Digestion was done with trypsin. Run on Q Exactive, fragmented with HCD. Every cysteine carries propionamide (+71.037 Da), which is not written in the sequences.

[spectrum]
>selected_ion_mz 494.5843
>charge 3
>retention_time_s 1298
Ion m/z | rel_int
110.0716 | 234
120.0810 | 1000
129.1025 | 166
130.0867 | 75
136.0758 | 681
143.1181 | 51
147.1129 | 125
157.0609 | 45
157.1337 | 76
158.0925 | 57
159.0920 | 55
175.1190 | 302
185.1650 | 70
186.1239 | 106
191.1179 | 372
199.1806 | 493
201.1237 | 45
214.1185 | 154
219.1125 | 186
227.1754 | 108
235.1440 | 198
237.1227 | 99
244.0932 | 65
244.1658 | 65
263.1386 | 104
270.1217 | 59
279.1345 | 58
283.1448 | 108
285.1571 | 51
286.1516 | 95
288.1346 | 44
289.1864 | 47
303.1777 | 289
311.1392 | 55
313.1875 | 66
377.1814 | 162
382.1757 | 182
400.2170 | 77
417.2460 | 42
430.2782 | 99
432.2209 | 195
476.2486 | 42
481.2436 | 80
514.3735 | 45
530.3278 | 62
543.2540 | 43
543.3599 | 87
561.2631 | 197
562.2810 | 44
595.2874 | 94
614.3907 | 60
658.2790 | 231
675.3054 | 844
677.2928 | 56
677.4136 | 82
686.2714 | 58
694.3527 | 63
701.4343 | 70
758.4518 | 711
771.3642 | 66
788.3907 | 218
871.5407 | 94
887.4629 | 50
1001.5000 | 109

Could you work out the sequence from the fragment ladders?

The precursor, m/z 494.5843 with charge state 3+, has neutral mass 1480.731 Da.

In the y series, reading runs from the C-terminus and begins at water plus a proton (19.018):
y1 175.1190: +156.1012 = R
y2 303.1777: +128.0587 = Q
y3 432.2209: +129.0432 = E
y4 561.2631: +129.0422 = E
y5 675.3054: +114.0423 = N
y6 788.3907: +113.0853 = L/I
y7 887.4629: +99.0722 = V
y8 1001.5000: +114.0371 = N
From: last y ion; to: whole peptide (MH+); difference: 480.24 = residues not identified by this step

b ions, from the N-terminus, starting at a proton (1.007):
b2 219.1125: +218.1052 = a gap, perhaps A + F
b3 382.1757: +163.0632 = Y
b4 481.2436: +99.0679 = V
b5 595.2874: +114.0438 = N
b6 694.3527: +99.0653 = V

Sequence with mass gaps: <gap 218.1052>YVNVLNEEQR. I and L are not distinguished.

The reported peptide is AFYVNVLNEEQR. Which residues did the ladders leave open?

AF weighs 218.106, for the gap of 218.1052.
The peptide's calculated mass is 1480.731 Da.

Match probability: 99%
Peak annotations: 175.1190 (y(1)); 303.1777 (y(2)); 432.2209 (y(3)); 561.2631 (y(4)); 675.3054 (y(5)); 788.3907 (y(6)); 887.4629 (y(7)); 1001.5000 (y(8)); 219.1125 (b(2)); 382.1757 (b(3)); 481.2436 (b(4)); 595.2874 (b(5)); 694.3527 (b(6)); 158.0925 (y(1)-NH3); 286.1516 (y(2)-NH3); 543.2540 (y(4)-H2O); 658.2790 (y(5)-NH3); 771.3642 (y(6)-NH3); 191.1179 (a(2)); 186.1239 (internal VN-CO); 214.1185 (internal VN); 235.1440 (internal YV-CO); 244.0932 (internal NE); 263.1386 (internal YV); 283.1448 (internal FY-CO); 311.1392 (internal FY); 313.1875 (internal VNV); 377.1814 (internal YVN); 476.2486 (internal YVNV); 120.0810 (imm(F)); 136.0758 (imm(Y))